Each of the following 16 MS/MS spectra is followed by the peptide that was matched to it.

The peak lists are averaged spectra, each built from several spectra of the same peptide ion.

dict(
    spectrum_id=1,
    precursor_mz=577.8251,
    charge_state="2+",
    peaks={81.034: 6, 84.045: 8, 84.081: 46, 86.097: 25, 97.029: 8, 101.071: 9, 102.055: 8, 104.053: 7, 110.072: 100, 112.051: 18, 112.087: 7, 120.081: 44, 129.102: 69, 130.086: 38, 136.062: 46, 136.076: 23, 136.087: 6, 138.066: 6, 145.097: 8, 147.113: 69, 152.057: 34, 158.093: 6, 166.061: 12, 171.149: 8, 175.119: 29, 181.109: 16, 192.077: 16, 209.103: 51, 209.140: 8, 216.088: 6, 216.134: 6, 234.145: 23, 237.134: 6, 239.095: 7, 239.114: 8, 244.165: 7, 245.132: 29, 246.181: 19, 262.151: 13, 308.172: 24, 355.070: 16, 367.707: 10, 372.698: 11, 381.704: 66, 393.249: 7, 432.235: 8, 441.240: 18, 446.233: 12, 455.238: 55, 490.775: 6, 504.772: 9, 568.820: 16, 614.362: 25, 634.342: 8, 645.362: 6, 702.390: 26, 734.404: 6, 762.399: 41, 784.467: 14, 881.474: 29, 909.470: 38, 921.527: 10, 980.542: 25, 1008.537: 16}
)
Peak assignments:
147.113,y1+
246.181,y2+
393.249,y3+
239.114,b2+
634.342,b6+
762.399,b7+
381.704,b7++
909.470,b8+
455.238,b8++
1008.537,b9+
504.772,b9++
129.102,y1-H2O+
130.086,y1-NH3+
372.698,b7-H2O++
446.233,b8-H2O++
734.404,a7+
881.474,a8+
980.542,a9+
568.820,p-H2O++
84.045,imm(Q-NH3)
84.081,imm(K-NH3)
101.071,imm(Q)
110.072,imm(H)
112.087,imm(R-NH3)
120.081,imm(F)
Putative IDs:
1. HTRPAAQFVK 0.99

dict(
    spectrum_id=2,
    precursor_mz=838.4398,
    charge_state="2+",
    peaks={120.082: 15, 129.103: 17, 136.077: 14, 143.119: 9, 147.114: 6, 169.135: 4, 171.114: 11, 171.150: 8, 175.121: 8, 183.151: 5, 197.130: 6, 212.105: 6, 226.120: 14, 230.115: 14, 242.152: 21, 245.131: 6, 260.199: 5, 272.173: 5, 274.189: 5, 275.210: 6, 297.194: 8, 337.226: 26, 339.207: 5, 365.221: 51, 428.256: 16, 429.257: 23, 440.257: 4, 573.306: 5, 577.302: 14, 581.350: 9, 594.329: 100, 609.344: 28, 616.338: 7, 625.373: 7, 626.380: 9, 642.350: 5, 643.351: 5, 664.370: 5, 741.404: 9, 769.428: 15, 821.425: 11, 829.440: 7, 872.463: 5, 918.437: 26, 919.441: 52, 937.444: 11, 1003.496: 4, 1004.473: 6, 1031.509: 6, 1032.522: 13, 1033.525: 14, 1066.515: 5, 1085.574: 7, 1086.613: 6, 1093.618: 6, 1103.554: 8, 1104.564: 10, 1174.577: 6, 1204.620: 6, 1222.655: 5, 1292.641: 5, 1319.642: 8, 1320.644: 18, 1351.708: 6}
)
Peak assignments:
147.114,y1+
260.199,y2+
664.370,y5+
1093.618,y9+
1222.655,y10+
1351.708,y11+
212.105,b3+
129.103,y1-H2O+
829.440,p-H2O++
120.082,imm(F)
Putative IDs:
1. GPGLEEGMKIFQELK 0.90

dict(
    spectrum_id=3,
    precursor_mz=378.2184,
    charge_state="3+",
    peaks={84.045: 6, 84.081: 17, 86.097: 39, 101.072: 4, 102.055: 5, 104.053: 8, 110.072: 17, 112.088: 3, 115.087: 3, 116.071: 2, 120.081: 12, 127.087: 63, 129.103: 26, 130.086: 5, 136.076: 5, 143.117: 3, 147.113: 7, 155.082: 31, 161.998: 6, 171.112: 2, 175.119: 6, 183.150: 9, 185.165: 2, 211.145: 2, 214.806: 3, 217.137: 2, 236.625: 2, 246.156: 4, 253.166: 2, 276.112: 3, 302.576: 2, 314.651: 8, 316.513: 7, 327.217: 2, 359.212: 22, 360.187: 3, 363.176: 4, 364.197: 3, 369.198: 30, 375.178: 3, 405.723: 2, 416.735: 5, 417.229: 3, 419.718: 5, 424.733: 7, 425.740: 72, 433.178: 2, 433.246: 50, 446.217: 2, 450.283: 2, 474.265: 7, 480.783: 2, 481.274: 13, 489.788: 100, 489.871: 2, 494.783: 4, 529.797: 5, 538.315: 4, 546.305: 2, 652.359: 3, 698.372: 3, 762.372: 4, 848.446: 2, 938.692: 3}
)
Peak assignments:
147.113,y1+
450.283,y3+
652.359,y5+
433.246,y7++
489.788,y8++
538.315,y9++
359.212,y9+++
155.082,b2+
129.103,y1-H2O+
130.086,y1-NH3+
424.733,y7-NH3++
529.797,y9-NH3++
127.087,a2+
143.117,int. LG-CO
171.112,int. LG
183.150,int. PL-CO
211.145,int. PL
327.217,int. LGR
84.081,imm(K-NH3)
86.097,imm(L/I)
104.053,imm(M)
112.088,imm(R-NH3)
120.081,imm(F)
Putative IDs:
1. GPLGRAMFRK 0.99

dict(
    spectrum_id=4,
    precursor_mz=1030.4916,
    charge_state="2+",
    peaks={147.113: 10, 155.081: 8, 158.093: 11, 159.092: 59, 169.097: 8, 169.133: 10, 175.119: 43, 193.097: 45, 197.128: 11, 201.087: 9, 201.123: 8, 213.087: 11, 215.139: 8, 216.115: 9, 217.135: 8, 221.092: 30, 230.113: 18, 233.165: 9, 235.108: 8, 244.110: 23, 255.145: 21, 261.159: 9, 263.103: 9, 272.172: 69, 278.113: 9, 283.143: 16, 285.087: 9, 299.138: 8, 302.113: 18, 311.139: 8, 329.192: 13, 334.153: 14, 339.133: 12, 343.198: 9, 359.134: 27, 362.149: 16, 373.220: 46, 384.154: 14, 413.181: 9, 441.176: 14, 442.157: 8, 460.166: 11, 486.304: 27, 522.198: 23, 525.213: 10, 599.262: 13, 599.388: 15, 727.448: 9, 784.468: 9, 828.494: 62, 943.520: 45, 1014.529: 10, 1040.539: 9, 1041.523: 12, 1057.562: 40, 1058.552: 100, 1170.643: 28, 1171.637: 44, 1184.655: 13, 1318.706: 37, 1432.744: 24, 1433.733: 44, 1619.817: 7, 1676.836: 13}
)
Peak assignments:
175.119,y1+
272.172,y2+
373.220,y3+
486.304,y4+
599.388,y5+
727.448,y6+
828.494,y7+
943.520,y8+
1058.552,y9+
1171.637,y10+
1318.706,y11+
1433.733,y12+
1619.817,y13+
1676.836,y14+
221.092,b2+
384.154,b3+
441.176,b4+
158.093,y1-NH3+
255.145,y2-NH3+
1040.539,y9-H2O+
1041.523,y9-NH3+
193.097,a2+
413.181,a4+
197.128,int. LT-H2O
215.139,int. LT
216.115,int. GW-CO
230.113,int. TQ
233.165,int. FI-CO
235.108,int. DF-CO
244.110,int. GW
261.159,int. FI
263.103,int. DF
302.113,int. WD
343.198,int. TQI
359.134,int. GWD
460.166,int. N[Deamidated]DTQ
522.198,int. YGWD
159.092,imm(W)
Putative IDs:
1. GYYGWDFIN[Deamidated]DTQILTPR 0.99

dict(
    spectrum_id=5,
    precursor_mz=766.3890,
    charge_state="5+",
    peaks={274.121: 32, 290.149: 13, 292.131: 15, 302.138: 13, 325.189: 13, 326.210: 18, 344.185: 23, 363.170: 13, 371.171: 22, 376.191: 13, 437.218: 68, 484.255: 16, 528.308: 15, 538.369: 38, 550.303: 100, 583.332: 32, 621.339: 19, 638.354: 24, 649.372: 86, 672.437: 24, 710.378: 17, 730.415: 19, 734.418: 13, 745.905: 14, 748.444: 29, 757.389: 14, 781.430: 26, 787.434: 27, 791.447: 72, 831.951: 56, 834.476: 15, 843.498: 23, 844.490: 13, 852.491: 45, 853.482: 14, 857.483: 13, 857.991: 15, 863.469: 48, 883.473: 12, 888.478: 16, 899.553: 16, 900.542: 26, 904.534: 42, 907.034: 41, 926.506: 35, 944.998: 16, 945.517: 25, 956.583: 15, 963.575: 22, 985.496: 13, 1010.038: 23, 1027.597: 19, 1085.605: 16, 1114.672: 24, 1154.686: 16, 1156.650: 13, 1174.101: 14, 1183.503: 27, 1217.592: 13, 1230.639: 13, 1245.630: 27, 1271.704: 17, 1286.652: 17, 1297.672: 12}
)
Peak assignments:
290.149,y2+
437.218,y3+
550.303,y4+
649.372,y5+
325.189,y5++
748.444,y6+
863.469,y7+
292.131,b3+
363.170,b4+
1245.630,b13+
1297.672,b25++
274.121,b3-H2O+
376.191,int. LFD
Putative IDs:
1. GSFAAAADELGRVPSALSYTMQKLEEELDVVLFDR 0.90

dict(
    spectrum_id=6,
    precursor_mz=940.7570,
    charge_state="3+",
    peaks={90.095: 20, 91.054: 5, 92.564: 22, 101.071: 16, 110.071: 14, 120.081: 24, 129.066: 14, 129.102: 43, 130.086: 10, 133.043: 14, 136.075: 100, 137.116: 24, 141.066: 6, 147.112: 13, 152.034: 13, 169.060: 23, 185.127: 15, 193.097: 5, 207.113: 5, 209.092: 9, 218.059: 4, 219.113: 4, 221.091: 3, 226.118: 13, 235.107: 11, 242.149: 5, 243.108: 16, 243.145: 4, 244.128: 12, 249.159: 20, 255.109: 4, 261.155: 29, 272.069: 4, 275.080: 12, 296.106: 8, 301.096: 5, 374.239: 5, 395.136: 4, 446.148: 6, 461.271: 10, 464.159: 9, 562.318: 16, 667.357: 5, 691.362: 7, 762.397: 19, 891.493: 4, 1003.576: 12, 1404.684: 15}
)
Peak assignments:
147.112,y1+
261.155,y2+
374.239,y3+
461.271,y4+
562.318,y5+
691.362,y6+
762.397,y7+
1003.576,y9+
1404.684,y13+
243.108,b3+
129.102,y1-H2O+
130.086,y1-NH3+
243.145,y2-H2O+
244.128,y2-NH3+
169.060,b2-NH3+
129.066,int. AG
207.113,int. YA-CO
218.059,int. GC[Carbamidomethyl]
235.107,int. YA
242.149,int. LQ
275.080,int. GGC[Carbamidomethyl]
395.136,int. GCYA
101.071,imm(Q)
133.043,imm(C(cam))
136.075,imm(Y)
Putative IDs:
1. GQGCYASAGGC[Carbamidomethyl]YLQGNDDLKAETSINK 0.90

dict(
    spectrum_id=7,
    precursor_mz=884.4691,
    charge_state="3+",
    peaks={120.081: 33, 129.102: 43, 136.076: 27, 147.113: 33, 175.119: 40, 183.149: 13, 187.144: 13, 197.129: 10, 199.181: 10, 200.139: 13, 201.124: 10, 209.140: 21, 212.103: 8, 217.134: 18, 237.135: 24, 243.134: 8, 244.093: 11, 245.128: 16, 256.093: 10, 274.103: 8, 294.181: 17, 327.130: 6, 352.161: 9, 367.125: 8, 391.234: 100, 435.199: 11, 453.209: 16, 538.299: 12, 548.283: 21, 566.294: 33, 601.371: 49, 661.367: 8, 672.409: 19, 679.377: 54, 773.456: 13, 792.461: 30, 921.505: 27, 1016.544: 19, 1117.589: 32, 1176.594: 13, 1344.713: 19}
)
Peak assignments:
147.113,y1+
294.181,y2+
391.234,y3+
601.371,y5+
672.409,y6+
773.456,y7+
1016.544,y9+
1117.589,y10+
1344.713,y12+
237.135,b2+
352.161,b3+
453.209,b4+
566.294,b5+
679.377,b6+
792.461,b7+
921.505,b8+
129.102,y1-H2O+
435.199,b4-H2O+
548.283,b5-H2O+
661.367,b6-H2O+
1176.594,b11-H2O+
209.140,a2+
538.299,a5+
217.134,int. PF-CO
243.134,int. LE
244.093,int. DQ
245.128,int. PF
256.093,int. N[Deamidated]GT-H2O
274.103,int. N[Deamidated]GT
120.081,imm(F)
Putative IDs:
1. HVDTILLEN[Deamidated]GTLNLTDQTAPLPFK 0.98

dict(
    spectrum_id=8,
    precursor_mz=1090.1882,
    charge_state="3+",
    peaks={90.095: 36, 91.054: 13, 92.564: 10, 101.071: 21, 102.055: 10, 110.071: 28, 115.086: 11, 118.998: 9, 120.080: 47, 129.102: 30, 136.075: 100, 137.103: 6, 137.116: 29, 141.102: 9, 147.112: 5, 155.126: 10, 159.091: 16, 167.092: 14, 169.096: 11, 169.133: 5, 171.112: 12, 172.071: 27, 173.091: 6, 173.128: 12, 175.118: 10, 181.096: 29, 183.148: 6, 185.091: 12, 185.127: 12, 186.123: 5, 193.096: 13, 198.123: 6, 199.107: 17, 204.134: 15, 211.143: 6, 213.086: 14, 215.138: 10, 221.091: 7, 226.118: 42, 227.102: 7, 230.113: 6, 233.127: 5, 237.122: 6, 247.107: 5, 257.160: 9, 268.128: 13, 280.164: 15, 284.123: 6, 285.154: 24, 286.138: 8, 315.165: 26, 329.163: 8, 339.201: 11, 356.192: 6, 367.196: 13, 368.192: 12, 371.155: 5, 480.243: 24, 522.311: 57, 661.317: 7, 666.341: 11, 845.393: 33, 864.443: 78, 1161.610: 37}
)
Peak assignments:
147.112,y1+
204.134,y2+
167.092,y3++
480.243,y4+
666.341,y6+
864.443,y8+
1161.610,y11+
172.071,b2+
285.154,b3+
356.192,b4+
129.102,y1-H2O+
186.123,y2-H2O+
315.165,y3-H2O+
268.128,b3-NH3+
257.160,a3+
286.138,int. PTS
329.163,int. PCK
661.317,int. PTSVFE
102.055,imm(E)
120.080,imm(F)
Putative IDs:
1. GNIAESPCKFEAGGDSVSINMPTVPTSVFEGK 0.90

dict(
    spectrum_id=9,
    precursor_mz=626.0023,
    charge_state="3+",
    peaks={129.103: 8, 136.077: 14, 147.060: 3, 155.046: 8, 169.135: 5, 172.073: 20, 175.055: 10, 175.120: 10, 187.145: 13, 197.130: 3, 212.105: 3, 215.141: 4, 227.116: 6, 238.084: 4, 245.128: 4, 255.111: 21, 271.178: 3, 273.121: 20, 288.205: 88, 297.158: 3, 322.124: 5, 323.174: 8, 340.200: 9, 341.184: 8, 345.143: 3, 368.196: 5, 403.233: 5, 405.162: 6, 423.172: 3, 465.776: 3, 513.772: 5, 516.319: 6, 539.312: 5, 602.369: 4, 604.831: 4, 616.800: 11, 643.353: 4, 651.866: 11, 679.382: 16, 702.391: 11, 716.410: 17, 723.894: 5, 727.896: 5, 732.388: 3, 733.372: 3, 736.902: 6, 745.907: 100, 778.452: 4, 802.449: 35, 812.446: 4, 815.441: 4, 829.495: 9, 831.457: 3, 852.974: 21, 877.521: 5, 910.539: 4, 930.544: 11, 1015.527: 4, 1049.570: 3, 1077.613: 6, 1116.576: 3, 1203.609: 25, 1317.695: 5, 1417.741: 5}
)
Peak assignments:
175.120,y1+
288.205,y2+
403.233,y3+
516.319,y4+
679.382,y5+
778.452,y6+
877.521,y7+
1049.570,y9+
651.866,y11++
702.391,y12++
745.907,y13++
802.449,y14++
852.974,y15++
172.073,b2+
273.121,b3+
271.178,y2-NH3+
643.353,y11-NH3++
736.902,y13-H2O++
155.046,b2-NH3+
255.111,b3-H2O+
368.196,b4-H2O+
245.128,a3+
187.145,int. TI-CO
197.130,int. TI-H2O
215.141,int. TI
136.077,imm(Y)
Putative IDs:
1. GNTISTPRGDVVYLDLR 0.99

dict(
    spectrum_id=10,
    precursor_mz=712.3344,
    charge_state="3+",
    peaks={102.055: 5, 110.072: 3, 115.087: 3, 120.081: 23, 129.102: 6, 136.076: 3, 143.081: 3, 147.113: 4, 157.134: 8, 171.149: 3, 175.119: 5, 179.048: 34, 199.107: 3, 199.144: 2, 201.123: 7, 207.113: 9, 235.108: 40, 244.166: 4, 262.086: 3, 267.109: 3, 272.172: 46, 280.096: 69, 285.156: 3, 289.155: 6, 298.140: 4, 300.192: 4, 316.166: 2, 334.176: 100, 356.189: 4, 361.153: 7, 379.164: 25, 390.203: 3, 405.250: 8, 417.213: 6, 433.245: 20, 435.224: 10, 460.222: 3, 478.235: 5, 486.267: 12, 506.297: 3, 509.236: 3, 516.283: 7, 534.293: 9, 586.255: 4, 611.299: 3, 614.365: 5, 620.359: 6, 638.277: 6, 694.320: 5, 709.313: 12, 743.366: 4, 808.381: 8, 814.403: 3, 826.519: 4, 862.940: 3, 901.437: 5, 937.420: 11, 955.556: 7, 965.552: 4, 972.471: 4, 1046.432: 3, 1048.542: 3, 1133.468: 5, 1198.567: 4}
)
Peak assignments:
175.119,y1+
272.172,y2+
486.267,y4+
743.366,y6+
814.403,y7+
901.437,y8+
972.471,y9+
1198.567,y11+
267.109,b2+
509.236,b4+
638.277,b5+
709.313,b6+
808.381,b7+
937.420,b8+
298.140,int. PEA
102.055,imm(E)
110.072,imm(H)
Putative IDs:
1. HEEIEAVEPEASAEQVDPR 0.99

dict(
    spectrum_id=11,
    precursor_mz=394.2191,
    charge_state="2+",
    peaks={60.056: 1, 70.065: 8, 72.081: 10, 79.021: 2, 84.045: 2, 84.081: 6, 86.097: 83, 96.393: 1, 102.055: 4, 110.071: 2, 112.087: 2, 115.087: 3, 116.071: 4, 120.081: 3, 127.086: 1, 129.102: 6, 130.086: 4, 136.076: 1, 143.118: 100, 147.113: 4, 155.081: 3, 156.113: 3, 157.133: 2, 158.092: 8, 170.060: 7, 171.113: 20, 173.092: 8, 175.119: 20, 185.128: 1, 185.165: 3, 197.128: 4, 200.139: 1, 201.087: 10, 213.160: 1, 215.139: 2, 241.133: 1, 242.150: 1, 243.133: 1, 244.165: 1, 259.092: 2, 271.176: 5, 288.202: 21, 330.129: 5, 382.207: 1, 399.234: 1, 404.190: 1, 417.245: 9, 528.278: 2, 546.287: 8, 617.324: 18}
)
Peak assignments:
175.119,y1+
288.202,y2+
417.245,y3+
546.287,y4+
617.324,y5+
171.113,b2+
242.150,b3+
158.092,y1-NH3+
271.176,y2-NH3+
399.234,y3-H2O+
528.278,y4-H2O+
143.118,a2+
157.133,int. LA-CO
173.092,int. AE-CO
185.128,int. LA
201.087,int. AE
215.139,int. EL-CO
243.133,int. EL
259.092,int. EE
330.129,int. AEE
84.045,imm(E-H2O)
86.097,imm(L/I)
102.055,imm(E)
112.087,imm(R-NH3)
Putative IDs:
1. GLAEELR 0.99

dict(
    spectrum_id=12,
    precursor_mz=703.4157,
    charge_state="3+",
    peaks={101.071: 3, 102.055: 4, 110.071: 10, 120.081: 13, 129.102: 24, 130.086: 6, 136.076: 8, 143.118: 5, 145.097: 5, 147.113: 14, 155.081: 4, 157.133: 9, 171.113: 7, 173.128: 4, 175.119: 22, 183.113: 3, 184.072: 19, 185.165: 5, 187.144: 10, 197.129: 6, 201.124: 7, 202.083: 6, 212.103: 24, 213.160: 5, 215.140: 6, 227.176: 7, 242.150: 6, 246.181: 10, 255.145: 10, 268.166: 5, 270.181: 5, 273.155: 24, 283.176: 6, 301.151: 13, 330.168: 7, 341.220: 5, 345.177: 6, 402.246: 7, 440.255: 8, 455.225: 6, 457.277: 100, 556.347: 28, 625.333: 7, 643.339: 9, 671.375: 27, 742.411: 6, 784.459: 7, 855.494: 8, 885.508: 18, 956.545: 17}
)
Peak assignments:
147.113,y1+
246.181,y2+
457.277,y4+
556.347,y5+
671.375,y6+
784.459,y7+
885.508,y8+
956.545,y9+
202.083,b3+
301.151,b4+
643.339,b8+
742.411,b9+
855.494,b10+
129.102,y1-H2O+
130.086,y1-NH3+
440.255,y4-NH3+
184.072,b3-H2O+
455.225,b6-H2O+
625.333,b8-H2O+
273.155,a4+
143.118,int. AV-CO
171.113,int. AV
173.128,int. VT-CO
183.113,int. VT-H2O
185.165,int. VL-CO
187.144,int. TL-CO
197.129,int. VP
201.124,int. VT
212.103,int. PN
213.160,int. VL
215.140,int. TL
227.176,int. LL
242.150,int. AAV
270.181,int. AVV
330.168,int. TLD
341.220,int. AAVV
345.177,int. SGVT
Putative IDs:
1. GSGVTAAVVLLALATLDVPNVK 0.99

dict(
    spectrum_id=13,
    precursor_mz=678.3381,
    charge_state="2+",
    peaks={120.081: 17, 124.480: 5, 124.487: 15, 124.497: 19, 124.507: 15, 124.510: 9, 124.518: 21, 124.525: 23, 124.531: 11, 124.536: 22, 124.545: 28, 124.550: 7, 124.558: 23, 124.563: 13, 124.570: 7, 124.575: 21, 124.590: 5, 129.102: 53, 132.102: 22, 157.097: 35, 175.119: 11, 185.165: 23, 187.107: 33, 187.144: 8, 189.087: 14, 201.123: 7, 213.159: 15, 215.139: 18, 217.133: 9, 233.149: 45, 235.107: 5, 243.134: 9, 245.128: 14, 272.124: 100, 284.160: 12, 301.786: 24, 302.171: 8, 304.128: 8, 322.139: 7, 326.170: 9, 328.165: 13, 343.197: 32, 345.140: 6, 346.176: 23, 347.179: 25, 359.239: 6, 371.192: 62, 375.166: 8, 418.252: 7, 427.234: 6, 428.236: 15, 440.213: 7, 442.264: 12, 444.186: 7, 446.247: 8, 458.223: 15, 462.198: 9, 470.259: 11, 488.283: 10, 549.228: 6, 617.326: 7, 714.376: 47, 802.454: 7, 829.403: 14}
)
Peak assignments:
132.102,y1+
233.149,y2+
157.097,b2+
272.124,b3+
371.192,b4+
470.259,b5+
215.139,y2-H2O+
302.171,y3-H2O+
129.102,a2+
343.197,a4+
442.264,a5+
304.128,int. SSF-H2O
322.139,int. SSF
120.081,imm(F)
Putative IDs:
1. GVDVVSSFASSSTL 0.90

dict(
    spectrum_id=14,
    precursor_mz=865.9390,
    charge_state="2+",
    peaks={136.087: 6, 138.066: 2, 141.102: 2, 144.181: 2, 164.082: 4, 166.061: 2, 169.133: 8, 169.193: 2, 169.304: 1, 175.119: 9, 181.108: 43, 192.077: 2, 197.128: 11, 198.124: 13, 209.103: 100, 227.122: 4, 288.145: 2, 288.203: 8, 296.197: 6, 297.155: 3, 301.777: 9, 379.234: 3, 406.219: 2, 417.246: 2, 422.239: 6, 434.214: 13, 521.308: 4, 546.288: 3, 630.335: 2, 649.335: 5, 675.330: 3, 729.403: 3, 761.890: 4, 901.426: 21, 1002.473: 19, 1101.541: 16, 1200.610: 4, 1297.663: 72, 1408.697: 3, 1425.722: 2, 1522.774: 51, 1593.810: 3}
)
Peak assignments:
175.119,y1+
288.203,y2+
417.246,y3+
546.288,y4+
675.330,y5+
901.426,y7+
1002.473,y8+
1101.541,y9+
1200.610,y10+
1297.663,y11+
649.335,y11++
1425.722,y12+
1522.774,y13+
761.890,y13++
1593.810,y14+
209.103,b2+
434.214,b4+
630.335,b6+
729.403,b7+
1408.697,y12-NH3+
288.145,b3-H2O+
181.108,a2+
406.219,a4+
169.133,int. PV-CO
197.128,int. PV
296.197,int. PVV
297.155,int. APQ
422.239,int. PQPV
521.308,int. PQPVV
Putative IDs:
1. HAPQPVVTPEEEELR 0.99

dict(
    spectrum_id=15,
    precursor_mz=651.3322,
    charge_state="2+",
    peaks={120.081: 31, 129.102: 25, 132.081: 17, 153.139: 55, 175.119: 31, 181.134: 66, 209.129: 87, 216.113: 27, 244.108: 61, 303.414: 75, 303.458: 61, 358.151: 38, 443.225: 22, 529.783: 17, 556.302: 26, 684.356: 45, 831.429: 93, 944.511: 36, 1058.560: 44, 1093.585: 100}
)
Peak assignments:
175.119,y1+
556.302,y4+
684.356,y5+
831.429,y6+
944.511,y7+
1058.560,y8+
529.783,y8++
244.108,b2+
358.151,b3+
216.113,a2+
120.081,imm(F)
Putative IDs:
1. GWNLFQLMHR 0.99

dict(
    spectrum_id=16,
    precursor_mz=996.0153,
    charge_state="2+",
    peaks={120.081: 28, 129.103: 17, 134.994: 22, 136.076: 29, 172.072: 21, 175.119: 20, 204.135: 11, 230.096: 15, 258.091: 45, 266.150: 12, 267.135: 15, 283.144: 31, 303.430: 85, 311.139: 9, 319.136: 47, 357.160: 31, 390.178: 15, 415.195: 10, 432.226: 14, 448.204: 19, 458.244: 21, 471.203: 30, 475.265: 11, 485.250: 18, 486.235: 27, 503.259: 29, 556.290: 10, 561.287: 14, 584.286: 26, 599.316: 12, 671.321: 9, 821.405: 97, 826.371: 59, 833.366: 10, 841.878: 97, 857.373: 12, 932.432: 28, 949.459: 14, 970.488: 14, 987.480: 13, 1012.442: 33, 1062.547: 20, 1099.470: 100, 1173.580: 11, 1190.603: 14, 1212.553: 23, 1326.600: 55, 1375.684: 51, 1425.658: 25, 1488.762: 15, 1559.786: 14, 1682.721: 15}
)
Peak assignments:
204.135,y2+
448.204,y4+
561.287,y5+
821.405,y7+
949.459,y8+
1062.547,y9+
1190.603,y10+
1375.684,y12+
1488.762,y13+
1559.786,y14+
172.072,b2+
319.136,b3+
432.226,b4+
503.259,b5+
129.103,y1-H2O+
932.432,y8-NH3+
1173.580,y10-NH3+
415.195,b4-NH3+
485.250,b5-H2O+
486.235,b5-NH3+
599.316,b6-NH3+
475.265,a5+
120.081,imm(F)
136.076,imm(Y)
Putative IDs:
1. GNFIAIGQQIQPYLEN[Deamidated]GK 0.99

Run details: Biological source: Escherichia coli. Fragment ions were generated by HCD.